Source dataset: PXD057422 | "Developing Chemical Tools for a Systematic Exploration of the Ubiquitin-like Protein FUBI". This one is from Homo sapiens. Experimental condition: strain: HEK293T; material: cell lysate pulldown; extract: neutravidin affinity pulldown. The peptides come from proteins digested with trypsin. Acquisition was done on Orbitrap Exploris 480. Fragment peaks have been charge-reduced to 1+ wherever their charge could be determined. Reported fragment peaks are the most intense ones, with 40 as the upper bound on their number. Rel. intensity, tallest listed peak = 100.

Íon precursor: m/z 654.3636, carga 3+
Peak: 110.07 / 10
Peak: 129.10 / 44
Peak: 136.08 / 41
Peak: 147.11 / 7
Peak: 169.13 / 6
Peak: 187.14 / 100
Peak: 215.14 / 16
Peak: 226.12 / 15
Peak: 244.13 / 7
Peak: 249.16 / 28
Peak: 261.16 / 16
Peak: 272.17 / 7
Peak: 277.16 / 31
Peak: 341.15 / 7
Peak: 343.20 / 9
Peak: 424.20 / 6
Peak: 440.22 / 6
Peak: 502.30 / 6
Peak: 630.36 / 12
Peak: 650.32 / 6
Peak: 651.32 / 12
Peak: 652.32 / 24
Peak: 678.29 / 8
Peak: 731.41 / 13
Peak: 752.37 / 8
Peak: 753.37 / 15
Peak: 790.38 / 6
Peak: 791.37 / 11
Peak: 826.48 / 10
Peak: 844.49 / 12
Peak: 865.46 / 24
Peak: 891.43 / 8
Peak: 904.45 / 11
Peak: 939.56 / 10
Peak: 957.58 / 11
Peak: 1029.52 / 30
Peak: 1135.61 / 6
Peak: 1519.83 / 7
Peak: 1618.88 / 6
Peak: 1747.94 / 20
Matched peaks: -
Proposed peptides: none found